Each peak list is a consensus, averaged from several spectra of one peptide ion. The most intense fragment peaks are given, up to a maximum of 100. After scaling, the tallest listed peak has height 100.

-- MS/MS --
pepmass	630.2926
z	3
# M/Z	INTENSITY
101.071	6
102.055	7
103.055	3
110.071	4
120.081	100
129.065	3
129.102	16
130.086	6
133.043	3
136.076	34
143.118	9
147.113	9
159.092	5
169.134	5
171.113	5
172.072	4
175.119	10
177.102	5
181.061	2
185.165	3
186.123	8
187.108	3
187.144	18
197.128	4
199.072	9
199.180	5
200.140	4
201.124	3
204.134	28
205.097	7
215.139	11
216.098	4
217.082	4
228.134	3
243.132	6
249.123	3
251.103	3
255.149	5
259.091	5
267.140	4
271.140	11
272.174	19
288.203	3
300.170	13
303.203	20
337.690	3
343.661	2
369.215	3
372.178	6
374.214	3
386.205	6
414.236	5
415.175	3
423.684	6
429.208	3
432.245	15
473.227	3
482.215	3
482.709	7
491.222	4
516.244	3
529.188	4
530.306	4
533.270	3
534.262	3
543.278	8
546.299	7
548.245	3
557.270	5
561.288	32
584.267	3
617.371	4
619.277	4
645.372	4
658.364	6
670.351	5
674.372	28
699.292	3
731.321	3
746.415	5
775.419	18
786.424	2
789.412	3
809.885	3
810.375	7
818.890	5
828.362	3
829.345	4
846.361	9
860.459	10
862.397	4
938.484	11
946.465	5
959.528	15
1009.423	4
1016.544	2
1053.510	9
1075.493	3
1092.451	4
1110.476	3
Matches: {"FGIDM[Carbamidomethyl]NTDYTLEEVGK": "60%", "[Carbamidomethyl]-FGIDMNTDYTLEEVGK": "30%"}
Explained peaks, assuming the first: immonium E at 102.055, immonium F at 120.081, y1-H2O at 129.102, y1-NH3 at 130.086, immonium Y at 136.076, int(GI-CO) at 143.118, y1 at 147.113, int(GI) at 171.113, a2 at 177.102, y2-H2O at 186.123, y2-NH3 at 187.108, int(TL-CO) at 187.144, int(TL-H2O) at 197.128, int(TD-H2O) at 199.072, y2 at 204.134, b2 at 205.097, int(TL) at 215.139, int(NT) at 216.098, int(TD) at 217.082, int(LE) at 243.132, int(EE) at 259.091, b3-H2O at 300.170, y3 at 303.203, y6++ at 337.690, int(LEE) at 372.178, y4-H2O at 414.236, y4 at 432.245, int(TLEE) at 473.227, y5-H2O at 543.278, y5 at 561.288, y6 at 674.372, y7 at 775.419, y15-H2O++ at 862.397, y8 at 938.484, y9 at 1053.510

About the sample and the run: Sample species: Escherichia coli. Which fragmentation method? HCD.